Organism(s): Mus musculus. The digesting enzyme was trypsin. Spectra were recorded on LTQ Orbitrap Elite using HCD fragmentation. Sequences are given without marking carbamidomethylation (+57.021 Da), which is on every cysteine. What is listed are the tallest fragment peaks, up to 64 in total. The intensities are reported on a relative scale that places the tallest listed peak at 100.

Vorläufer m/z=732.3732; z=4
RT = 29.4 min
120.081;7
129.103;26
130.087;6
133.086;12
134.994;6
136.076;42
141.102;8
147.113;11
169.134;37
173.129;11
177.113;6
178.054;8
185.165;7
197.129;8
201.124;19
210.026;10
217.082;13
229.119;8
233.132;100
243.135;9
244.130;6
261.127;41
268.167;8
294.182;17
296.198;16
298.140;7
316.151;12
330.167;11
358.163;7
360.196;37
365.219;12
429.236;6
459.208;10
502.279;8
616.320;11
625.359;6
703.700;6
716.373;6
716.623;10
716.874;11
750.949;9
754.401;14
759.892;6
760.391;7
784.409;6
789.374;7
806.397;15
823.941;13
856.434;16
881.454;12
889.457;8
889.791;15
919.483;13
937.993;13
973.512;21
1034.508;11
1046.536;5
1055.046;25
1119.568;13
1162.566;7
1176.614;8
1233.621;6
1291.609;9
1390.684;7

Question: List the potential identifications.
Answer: M[Oxidation]LVTDLEYALDKKVEQDLW[Trp->Kynurenin]NHAFK [90%]

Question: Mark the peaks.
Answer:
147.113  y1
294.182  y2
365.219  y3
502.279  y4
616.320  y5
806.397  y6
919.483  y7
1034.508  y8
1162.566  y9
1291.609  y10
1390.684  y11
759.892  y12++
823.941  y13++
881.454  y14++
937.993  y15++
973.512  y16++
1055.046  y17++
703.700  y17+++
1119.568  y18++
784.409  y19+++
1233.621  y20++
856.434  y21+++
889.457  y22+++
261.127  b2
360.196  b3
129.103  y1-H2O
130.087  y1-NH3
789.374  y6-NH3
1046.536  y17-NH3++
197.129  b2-CH4SO
296.198  b3-CH4SO
625.359  b6-CH4SO
754.401  b7-CH4SO
760.391  b13-NH3++
233.132  a2
716.373  precursor-CH4SO++++
173.129  int VT-CO
201.124  int VT
217.082  int TD
229.119  int DL
243.135  int LE
244.130  int DK
298.140  int VTD-H2O
316.151  int VTD
330.167  int TDL
358.163  int DLE
429.236  int LVTD
459.208  int TDLE
120.081  imm. F
136.076  imm. Y
716.623  precursor-CH4SO++++ 13C
716.874  precursor-CH4SO++++ 13C2
889.791  y22+++ 13C

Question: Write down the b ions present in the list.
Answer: b2 and b3.

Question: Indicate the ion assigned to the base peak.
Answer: m/z 233.132 is a2: the first 2 residues (ML), charge 1+, minus CO.

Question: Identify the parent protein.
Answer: Nonsense-mediated mRNA decay factor SMG7 (Smg7, Q5RJH6), residues 43 to 66.

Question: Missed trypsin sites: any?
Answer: After K12 and K13; 2 in total.